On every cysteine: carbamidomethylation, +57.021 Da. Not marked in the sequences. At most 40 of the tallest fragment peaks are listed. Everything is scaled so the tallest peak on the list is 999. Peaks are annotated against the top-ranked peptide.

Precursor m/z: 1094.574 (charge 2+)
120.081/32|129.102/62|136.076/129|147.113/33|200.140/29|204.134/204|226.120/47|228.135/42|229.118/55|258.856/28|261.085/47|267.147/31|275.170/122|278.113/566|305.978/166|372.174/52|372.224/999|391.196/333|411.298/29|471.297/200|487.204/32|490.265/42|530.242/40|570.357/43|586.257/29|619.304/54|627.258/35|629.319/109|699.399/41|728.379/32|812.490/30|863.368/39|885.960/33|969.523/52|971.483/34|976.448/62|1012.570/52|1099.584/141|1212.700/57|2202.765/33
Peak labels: 147.113: y1 +K, 204.134: y2 +G, 275.170: y3 +A, 372.224: y4 +P, 471.297: y5 +V, 570.357: y6 +V, 699.399: y7 +E, 812.490: y8 +I, 1012.570: y10 +AE, 1099.584: y11 +S, 1212.700: y12 +L, 278.113: b2 +YN, 391.196: b3 +I, 490.265: b4 +V, 619.304: b5 +E, 863.368: b7 +ED, 976.448: b8 +L, 129.102: y1-H2O, 261.085: b2-NH3, 200.140: int NI-CO, 226.120: int PAG, 228.135: int NI, 229.118: int VE, 372.174: int EIE, 487.204: int EEDL, 136.076: imm. Y
Suggested sequence: YNIVEEDLLSAEIEVVPAGK (very strong, 99%)
Monoisotopic mass: 2187.1311 Da | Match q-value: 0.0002 | Protein match: M18 family aminopeptidase (CD630_10720, Q18AS5) | Taxon: Clostridioides difficile | Neutral mass: 2187.133 Da

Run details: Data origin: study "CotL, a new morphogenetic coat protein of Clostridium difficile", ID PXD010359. Origin (species): Clostridioides difficile 630. The sample: strain: 630; material: spores; extract: total spore proteins, urea 8 M. Protein cleavage by trypsin. Spectra were recorded on Q Exactive HF using HCD fragmentation.